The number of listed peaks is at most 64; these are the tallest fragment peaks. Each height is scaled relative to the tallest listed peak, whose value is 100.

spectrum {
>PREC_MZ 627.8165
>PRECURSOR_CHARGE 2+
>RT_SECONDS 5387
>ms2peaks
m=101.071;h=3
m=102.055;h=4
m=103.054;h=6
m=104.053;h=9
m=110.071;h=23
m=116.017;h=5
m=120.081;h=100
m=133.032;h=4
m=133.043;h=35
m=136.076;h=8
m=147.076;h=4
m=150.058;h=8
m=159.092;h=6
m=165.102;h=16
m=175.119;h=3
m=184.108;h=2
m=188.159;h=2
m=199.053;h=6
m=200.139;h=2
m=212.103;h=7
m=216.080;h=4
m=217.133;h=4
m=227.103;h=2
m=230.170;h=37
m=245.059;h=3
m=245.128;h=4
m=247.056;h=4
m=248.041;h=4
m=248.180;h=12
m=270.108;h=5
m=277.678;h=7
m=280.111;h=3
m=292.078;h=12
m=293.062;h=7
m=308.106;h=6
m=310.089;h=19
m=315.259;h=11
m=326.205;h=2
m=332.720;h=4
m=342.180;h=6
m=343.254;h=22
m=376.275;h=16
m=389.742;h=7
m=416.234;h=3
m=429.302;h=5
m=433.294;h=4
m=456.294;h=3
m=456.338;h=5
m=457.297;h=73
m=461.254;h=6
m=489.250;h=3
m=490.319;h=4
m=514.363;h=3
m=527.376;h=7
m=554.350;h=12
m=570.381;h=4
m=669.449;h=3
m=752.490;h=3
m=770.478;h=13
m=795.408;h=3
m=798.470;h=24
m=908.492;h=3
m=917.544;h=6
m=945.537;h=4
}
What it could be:
- (tmt)-LNPPFFC(cam)M - 99%
PTMs: a TMT 6/10/11-plex tag on the N-terminus and carbamidomethylation on C7
Chemical formula: C56[13C]4H88N11[15N]O13S2
Backbone bonds with an ion: 6 of 7
Cleavage: one end was not made by the enzyme
Matched peaks: immonium M at 104.053, immonium F at 120.081, immonium C(cam) at 133.043, y1+ at 150.058, int(NP-CO) at 184.108, int(NP) at 212.103, int(PF-CO) at 217.133, tag ion at 230.170, int(PF) at 245.128, int(FC(cam)-CO) at 280.111, y2-H2O+ at 292.078, int(FC(cam)) at 308.106, y2+ at 310.089, a1+ at 315.259, int(PPF) at 342.180, b1+ at 343.254, a2+ at 429.302, b2+ at 457.297, int(PPFF) at 489.250, b3+ at 554.350, a5+ at 770.478, b5+ at 798.470, a6+ at 917.544, b6+ at 945.537

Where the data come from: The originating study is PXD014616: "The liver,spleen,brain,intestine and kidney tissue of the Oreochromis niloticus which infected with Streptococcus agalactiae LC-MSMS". The specimen is from Oreochromis niloticus niloticus. Experimental condition: fraction: 10. The digesting enzyme was trypsin. MS instrument: Q Exactive | fragmentation: HCD.